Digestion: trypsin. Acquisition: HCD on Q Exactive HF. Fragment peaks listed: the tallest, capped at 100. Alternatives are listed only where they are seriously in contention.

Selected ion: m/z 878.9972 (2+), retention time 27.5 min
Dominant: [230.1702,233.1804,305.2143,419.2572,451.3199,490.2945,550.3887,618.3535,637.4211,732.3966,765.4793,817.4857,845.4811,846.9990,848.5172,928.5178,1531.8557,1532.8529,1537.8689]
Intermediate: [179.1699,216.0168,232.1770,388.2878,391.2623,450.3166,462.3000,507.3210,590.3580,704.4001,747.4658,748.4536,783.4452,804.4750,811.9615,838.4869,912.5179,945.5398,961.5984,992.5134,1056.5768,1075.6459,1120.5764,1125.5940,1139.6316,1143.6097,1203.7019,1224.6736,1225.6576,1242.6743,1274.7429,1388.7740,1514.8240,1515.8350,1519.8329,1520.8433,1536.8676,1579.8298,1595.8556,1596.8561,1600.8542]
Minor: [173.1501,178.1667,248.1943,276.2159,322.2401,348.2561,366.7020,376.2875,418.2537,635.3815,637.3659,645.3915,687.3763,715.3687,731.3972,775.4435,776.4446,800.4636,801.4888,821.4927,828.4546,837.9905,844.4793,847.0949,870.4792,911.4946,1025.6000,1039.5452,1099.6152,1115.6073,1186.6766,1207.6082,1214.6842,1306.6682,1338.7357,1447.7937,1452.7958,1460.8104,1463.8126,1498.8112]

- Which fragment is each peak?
  451.3199	y1
550.3887	y2
637.4211	y3
765.4793	y4
912.5179	y5
1025.6000	y6
1139.6316	y7
1338.7357	y9
419.2572	b1
490.2945	b2
618.3535	b3
732.3966	b4
845.4811	b5
992.5134	b6
1120.5764	b7
1207.6082	b8
1306.6682	b9
747.4658	y4-18
748.4536	y4-17
848.5172	y5-64
961.5984	y6-64
1075.6459	y7-64
1203.7019	y8-64
1274.7429	y9-64
715.3687	b4-17
828.4546	b5-17
928.5178	b6-64
1056.5768	b7-64
1143.6097	b8-64
1242.6743	b9-64
391.2623	a1
462.3000	a2
590.3580	a3
704.4001	a4
817.4857	a5
846.9990	precursor-64(2+)
870.4792	precursor-17(2+)
305.2143	tag ion

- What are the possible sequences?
  (+304.21)-NAQNLM(+15.99)QSVK(+304.21) (high, 99%)